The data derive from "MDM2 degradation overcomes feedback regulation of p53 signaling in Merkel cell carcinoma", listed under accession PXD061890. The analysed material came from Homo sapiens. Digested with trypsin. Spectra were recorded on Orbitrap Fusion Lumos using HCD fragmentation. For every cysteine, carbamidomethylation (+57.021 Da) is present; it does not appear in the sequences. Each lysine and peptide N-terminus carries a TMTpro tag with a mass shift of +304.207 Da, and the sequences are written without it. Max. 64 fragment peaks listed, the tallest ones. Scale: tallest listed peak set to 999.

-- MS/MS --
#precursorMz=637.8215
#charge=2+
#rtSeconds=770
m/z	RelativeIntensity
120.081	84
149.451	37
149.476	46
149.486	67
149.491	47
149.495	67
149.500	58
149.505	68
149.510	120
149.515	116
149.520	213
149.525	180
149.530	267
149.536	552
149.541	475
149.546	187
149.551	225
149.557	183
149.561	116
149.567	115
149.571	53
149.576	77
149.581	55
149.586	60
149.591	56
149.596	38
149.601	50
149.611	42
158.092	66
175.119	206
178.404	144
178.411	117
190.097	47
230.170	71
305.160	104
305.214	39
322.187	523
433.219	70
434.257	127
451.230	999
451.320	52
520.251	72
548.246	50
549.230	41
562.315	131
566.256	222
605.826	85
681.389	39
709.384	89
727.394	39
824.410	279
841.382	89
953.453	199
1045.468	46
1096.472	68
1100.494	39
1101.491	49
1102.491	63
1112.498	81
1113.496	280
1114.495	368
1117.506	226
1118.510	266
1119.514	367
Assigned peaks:
120.08  F immonium
158.09  y1-NH3
175.12  y1
305.16  y2-NH3
305.21  tag ion
322.19  y2
433.22  y3-H2O
434.26  b1
451.23  y3
548.25  y4-H2O
549.23  y4-NH3
562.32  b2
566.26  y4
681.39  a3
709.38  b3
824.41  b4
841.38  y6
953.45  b5
Candidates:
1) EQFN[Deamidated]EFR (confident, 99%)
PTMs: deamidation on N4 | Formula: C51[13C]7H84N12[15N]2O18 | Matched intensity: 36% | Source protein: Reticulocalbin-1 (RCN1, Q15293) | Residues: 250-256 | Organism: Homo sapiens | Observed mass: 1273.628 Da | Order taken from the database: none